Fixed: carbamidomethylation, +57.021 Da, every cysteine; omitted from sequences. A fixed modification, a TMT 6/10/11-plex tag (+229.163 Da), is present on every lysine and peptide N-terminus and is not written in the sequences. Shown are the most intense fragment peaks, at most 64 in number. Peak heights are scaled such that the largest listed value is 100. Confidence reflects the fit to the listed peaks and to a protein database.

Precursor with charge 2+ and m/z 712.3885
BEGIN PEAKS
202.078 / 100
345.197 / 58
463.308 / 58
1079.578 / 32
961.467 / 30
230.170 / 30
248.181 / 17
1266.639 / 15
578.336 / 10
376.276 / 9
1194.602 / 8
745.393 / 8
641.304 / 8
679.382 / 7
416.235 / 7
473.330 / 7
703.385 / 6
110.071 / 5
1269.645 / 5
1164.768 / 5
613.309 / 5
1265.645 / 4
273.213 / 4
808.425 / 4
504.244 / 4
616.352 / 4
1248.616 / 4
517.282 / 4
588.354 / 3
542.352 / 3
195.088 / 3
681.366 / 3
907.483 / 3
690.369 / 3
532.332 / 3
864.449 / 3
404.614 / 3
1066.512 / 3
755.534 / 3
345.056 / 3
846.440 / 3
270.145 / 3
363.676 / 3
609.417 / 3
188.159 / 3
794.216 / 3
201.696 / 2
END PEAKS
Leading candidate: N[Deamidated]ATVETN[Deamidated]SK
Reliability: 0.99
Calculated mass: 1422.7608 Da | Precursor error: +1.2 ppm | Share of listed intensity explained: 53% | Cleavages seen: 8 of 8 | Neutral mass: 1422.762 Da
Fragment assignments: 230.170 = intact tag | 345.197 = b1+ | 376.276 = y1+ | 416.235 = b2+ | 463.308 = y2+ | 517.282 = b3+ | 578.336 = y3+ | 588.354 = a4+ | 616.352 = b4+ | 679.382 = y4+ | 703.385 = precursor-H2O++ | 745.393 = b5+ | 808.425 = y5+ | 846.440 = b6+ | 961.467 = b7+ | 1079.578 = y8+

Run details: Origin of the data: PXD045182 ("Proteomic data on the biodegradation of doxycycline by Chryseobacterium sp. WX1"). The sample is from Chryseobacterium sp. P567. Digestion: trypsin. MS/MS on Orbitrap Exploris 480, fragmentation by HCD.